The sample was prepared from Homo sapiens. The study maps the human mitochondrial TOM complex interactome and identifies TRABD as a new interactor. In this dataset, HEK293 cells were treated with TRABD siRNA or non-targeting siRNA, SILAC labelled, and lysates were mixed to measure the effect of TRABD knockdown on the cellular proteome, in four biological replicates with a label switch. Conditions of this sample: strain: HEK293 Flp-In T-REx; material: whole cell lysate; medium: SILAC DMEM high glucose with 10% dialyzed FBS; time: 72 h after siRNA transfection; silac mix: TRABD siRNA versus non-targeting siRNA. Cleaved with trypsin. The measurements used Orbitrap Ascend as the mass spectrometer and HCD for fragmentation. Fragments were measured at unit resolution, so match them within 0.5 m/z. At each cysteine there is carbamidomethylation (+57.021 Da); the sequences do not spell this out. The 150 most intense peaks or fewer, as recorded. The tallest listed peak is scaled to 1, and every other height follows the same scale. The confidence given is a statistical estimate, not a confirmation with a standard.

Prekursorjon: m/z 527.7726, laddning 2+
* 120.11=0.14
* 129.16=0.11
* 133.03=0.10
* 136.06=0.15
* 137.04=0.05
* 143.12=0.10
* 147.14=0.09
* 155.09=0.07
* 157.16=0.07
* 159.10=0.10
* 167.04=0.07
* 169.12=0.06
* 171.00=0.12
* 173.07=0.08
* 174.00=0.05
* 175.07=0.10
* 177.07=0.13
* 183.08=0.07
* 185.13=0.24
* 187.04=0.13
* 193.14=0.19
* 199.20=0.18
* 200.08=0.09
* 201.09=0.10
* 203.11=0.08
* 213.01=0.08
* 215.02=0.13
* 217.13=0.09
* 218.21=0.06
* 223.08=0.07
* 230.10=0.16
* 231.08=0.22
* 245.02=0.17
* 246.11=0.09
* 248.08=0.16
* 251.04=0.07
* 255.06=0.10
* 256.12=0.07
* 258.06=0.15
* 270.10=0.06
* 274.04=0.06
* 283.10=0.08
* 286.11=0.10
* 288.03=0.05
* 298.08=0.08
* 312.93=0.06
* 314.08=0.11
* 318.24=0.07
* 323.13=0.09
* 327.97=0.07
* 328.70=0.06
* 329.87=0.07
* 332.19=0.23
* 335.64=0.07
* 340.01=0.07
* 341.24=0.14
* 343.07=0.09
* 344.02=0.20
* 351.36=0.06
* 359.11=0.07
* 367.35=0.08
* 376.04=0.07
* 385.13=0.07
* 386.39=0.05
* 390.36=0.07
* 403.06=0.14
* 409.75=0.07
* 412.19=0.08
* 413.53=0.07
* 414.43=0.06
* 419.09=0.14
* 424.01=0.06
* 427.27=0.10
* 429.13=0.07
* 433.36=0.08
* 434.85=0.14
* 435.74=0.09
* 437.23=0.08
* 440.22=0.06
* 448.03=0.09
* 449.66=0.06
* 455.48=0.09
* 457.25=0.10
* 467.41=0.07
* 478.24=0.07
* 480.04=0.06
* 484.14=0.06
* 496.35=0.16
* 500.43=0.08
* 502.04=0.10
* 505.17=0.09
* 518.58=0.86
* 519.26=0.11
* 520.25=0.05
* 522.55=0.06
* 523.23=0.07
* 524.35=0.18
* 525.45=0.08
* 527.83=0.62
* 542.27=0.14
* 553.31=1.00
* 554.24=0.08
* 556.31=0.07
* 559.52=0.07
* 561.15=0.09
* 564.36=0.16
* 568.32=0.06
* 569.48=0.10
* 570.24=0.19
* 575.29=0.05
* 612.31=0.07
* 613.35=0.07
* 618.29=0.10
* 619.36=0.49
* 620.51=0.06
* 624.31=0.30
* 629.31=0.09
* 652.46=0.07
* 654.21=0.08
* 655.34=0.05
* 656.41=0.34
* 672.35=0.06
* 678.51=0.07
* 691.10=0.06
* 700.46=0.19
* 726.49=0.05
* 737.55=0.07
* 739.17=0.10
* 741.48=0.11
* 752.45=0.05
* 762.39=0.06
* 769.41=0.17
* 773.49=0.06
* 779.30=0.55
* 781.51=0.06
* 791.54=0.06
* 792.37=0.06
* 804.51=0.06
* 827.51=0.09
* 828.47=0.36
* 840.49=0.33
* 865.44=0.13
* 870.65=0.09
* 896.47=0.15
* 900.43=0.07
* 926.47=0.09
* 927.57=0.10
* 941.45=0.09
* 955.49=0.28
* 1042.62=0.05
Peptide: VDALNDEIR(+10)
Posterior probability: 99%
PTMs: a heavy SILAC label on R9 | Matched intensity: 16% | Measured neutral mass: 1053.531 Da | Residues the ladder does not order: none
Ions assigned: 185.13 y1 +R(+10) | 298.08 y2 +I | 427.27 y3 +E | 542.27 y4 +D | 656.41 y5 +N | 769.41 y6 +L | 840.49 y7 +A | 955.49 y8 +D | 215.02 b2 +VD | 286.11 b3 +A | 187.04 a2 | 518.58 precursor-H2O(2+)